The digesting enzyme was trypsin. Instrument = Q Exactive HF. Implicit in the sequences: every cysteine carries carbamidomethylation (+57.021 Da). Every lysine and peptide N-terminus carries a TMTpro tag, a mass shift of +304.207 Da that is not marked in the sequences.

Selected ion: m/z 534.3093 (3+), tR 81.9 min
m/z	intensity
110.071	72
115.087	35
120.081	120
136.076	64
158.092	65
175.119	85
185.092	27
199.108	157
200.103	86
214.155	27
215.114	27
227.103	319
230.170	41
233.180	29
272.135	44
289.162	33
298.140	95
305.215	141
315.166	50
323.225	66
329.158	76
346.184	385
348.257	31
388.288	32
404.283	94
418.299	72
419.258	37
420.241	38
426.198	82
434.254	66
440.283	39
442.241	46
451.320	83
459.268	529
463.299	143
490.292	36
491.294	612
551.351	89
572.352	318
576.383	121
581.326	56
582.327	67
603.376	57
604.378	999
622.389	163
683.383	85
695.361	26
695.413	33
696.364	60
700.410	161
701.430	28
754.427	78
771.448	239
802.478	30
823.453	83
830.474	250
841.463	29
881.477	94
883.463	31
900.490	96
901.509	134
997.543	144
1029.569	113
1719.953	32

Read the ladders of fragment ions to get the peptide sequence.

The 3+ precursor ion, m/z 534.3093, has neutral mass 1599.906 Da.

y series (read from the C-terminus; start 19.018, water plus a proton):
y1 175.119: +156.101 = R
y? 289.162: +114.043 = a gap consistent with N, or G + G
y? 346.184: +57.022 = G
y? 459.268: +113.084 = L/I
y? 572.352: +113.084 = L/I
y? 700.410: +128.058 = Q
y? 771.448: +71.038 = A
y? 900.490: +129.042 = E
y? 997.543: +97.053 = P
MH+ minus the last y ion: 603.37 = maybe L/I + W, after taking off the terminal +304.21; order not shown

The b ions, taken from the N-terminus, build up from a proton (1.007):
b1 491.294: +490.287 = W with the terminal +304.21
b2 604.378: +113.084 = L/I
b3 701.430: +97.052 = P
b4 830.474: +129.044 = E
b5 901.509: +71.035 = A
b6 1029.569: +128.060 = Q

Sequence with mass gaps: WLPEAQLLG[114.043]R. Read L as L or I.

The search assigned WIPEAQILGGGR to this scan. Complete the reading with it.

114.043 Da is GG, whose residues add up to 114.043.
The whole peptide comes to 1599.906 Da, against 1599.906 measured.

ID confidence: confident
Ions assigned: 158.092 (y1-NH3), 175.119 (y1), 199.108 (int(PE-CO)), 200.103 (int(AQ)), 215.114 (y2-NH3), 227.103 (int(PE)), 272.135 (y3-NH3), 289.162 (y3), 298.140 (int(PEA)), 305.215 (intact tag), 329.158 (y4-NH3), 346.184 (y4), 426.198 (int(PEAQ)), 442.241 (y5-NH3), 459.268 (y5), 463.299 (a1), 491.294 (b1), 572.352 (y6), 576.383 (a2), 604.378 (b2), 683.383 (y7-NH3), 700.410 (y7), 701.430 (b3), 754.427 (y8-NH3), 771.448 (y8), 802.478 (a4), 830.474 (b4), 883.463 (y9-NH3), 900.490 (y9), 901.509 (b5), 997.543 (y10), 1029.569 (b6)